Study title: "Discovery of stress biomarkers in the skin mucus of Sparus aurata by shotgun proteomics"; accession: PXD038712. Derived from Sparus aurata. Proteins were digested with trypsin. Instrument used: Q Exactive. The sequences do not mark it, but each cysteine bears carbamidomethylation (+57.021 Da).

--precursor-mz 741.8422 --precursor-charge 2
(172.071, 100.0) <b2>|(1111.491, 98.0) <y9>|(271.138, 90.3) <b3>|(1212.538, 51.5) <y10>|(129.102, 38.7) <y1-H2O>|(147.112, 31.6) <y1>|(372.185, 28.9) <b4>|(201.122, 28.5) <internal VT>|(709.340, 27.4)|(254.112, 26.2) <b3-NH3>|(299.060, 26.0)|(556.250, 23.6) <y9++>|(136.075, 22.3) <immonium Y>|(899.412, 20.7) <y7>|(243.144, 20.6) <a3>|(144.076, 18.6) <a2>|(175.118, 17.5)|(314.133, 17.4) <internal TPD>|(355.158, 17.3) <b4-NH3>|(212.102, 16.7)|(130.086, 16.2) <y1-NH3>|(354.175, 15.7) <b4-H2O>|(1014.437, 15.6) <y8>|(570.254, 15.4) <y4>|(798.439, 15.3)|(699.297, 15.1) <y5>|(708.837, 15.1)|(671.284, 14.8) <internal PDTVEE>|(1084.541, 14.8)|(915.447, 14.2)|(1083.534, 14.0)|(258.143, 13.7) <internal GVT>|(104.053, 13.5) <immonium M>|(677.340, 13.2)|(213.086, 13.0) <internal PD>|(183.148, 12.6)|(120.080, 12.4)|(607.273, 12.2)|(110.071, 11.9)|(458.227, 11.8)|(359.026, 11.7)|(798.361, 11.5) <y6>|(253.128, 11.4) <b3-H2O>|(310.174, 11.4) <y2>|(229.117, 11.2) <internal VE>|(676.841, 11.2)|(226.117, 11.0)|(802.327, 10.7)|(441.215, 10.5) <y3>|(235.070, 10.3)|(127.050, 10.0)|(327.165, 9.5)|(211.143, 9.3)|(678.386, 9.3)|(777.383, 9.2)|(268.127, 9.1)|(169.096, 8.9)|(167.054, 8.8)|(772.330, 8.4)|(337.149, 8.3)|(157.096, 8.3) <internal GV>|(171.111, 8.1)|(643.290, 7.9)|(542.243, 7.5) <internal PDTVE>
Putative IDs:
1. NGVTPDTVEEMYK (confidence 0.65)
2. NGVTPDSIEEMYK (confidence 0.35)
Measured neutral mass: 1481.670 Da